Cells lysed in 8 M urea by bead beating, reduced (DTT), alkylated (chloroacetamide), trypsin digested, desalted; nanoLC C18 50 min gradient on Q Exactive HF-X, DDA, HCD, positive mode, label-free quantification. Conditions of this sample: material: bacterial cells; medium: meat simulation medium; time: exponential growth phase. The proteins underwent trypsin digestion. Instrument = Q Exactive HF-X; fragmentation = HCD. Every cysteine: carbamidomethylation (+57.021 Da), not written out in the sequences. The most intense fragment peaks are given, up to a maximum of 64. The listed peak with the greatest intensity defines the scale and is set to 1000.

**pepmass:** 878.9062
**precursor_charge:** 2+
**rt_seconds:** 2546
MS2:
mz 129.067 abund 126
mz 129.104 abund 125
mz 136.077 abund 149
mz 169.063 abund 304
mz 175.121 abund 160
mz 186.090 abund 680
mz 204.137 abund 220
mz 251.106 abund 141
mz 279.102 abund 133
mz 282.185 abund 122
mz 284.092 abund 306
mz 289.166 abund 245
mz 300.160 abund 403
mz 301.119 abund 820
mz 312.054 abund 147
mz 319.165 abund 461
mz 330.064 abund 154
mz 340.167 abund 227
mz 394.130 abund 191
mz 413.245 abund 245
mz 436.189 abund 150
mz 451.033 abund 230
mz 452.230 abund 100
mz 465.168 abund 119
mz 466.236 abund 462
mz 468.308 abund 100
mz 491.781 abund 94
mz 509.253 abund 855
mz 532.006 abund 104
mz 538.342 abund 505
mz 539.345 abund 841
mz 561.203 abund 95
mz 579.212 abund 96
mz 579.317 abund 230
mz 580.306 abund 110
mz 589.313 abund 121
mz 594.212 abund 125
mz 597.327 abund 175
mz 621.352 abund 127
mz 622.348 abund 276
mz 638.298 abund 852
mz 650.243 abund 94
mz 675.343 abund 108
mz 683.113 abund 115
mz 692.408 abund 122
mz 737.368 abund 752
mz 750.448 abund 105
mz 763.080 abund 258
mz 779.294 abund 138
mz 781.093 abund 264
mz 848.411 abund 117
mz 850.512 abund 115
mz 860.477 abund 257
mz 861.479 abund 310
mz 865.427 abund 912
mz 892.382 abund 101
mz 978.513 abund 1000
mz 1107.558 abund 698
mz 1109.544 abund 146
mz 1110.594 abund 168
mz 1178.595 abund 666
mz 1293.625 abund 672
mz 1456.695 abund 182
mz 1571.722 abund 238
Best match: GQDYDAELQVEGYNR [very high, 99%]
Formula: C74H109N21O29 | Mass error: +15.8 ppm | Matched intensity: 57% | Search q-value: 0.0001 | Protein match: GTP diphosphokinase (RAK27_05020, A0AAW9JR63) | Taxon: Carnobacterium maltaromaticum
Peaks accounted for: y1 (175.121), y2 (289.166), y3 (452.230), y4 (509.253), y5 (638.298), y6 (737.368), y7 (865.427), y8 (978.513), y9 (1107.558), y10 (1178.595), y11 (1293.625), y12 (1456.695), y13 (1571.722), b2 (186.090), b3 (301.119), b5 (579.212), b7 (779.294), b8 (892.382), b2-NH3 (169.063), b3-NH3 (284.092), b5-H2O (561.203), int. DY-CO (251.106), int. DY (279.102), int. DYD (394.130), int. DYDA (465.168), imm(Y) (136.077)